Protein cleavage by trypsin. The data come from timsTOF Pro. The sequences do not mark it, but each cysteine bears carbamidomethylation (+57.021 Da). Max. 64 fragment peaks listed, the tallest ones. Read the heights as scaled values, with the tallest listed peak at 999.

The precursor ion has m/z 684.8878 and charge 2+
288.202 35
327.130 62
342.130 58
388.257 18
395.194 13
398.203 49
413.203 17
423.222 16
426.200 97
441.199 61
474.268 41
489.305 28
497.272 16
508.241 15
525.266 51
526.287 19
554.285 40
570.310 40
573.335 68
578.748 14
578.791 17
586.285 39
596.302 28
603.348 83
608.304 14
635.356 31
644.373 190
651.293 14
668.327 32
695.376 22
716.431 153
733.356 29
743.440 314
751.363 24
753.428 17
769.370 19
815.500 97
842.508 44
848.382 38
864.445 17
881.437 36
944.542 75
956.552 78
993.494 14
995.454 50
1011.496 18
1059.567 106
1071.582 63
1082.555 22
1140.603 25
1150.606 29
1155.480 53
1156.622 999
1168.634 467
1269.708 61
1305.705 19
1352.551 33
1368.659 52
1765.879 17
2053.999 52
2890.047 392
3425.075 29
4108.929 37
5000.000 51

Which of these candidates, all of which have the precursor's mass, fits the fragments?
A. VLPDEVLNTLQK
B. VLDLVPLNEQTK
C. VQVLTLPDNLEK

Choice A, VLPDEVLNTLQK. Counting the matched b and y ions gives 11 for A, 3 for B and 2 for C.

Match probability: 99%
Peak assignments: 1156.622 y10; 716.431 y6; 1059.567 y9; 815.500 y7; 603.348 y5; 944.542 y8; 1269.708 y11; 441.199 internal-PDEV; 342.130 internal-PDE; 554.285 b5; 668.327 internal-PDEVLN; 635.356 y11^2+; 489.305 y4; 526.287 a5; 388.257 y3